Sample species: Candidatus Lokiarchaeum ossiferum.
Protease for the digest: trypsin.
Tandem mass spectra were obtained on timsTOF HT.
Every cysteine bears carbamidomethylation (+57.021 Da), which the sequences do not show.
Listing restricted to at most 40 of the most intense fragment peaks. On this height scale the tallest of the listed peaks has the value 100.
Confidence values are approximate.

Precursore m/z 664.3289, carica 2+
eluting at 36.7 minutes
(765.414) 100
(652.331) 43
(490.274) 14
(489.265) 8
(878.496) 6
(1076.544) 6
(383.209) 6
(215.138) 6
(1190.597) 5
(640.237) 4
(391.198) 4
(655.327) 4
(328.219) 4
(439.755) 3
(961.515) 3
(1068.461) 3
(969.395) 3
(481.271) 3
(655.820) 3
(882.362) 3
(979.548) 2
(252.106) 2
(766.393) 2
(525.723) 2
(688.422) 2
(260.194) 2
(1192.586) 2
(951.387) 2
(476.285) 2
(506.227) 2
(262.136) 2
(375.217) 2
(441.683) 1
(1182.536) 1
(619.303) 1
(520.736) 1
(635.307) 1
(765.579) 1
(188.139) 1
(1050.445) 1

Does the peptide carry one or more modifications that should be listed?
None to report.

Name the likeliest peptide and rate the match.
{"HNDASDLESVLK": "high, 99%"}

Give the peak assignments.
y2 = 260.194, y6 = 688.422, y9 = 961.515, y9^2 = 481.271, y10 = 1076.544, y11 = 1190.597, b2 = 252.106, b6 = 640.237, b8 = 882.362, b8^2 = 441.683, b9 = 969.395, b10 = 1068.461, b9-18 = 951.387, b10-18 = 1050.445, b10-18^2 = 525.723, precursor-18^2 = 655.327, precursor-17^2 = 655.820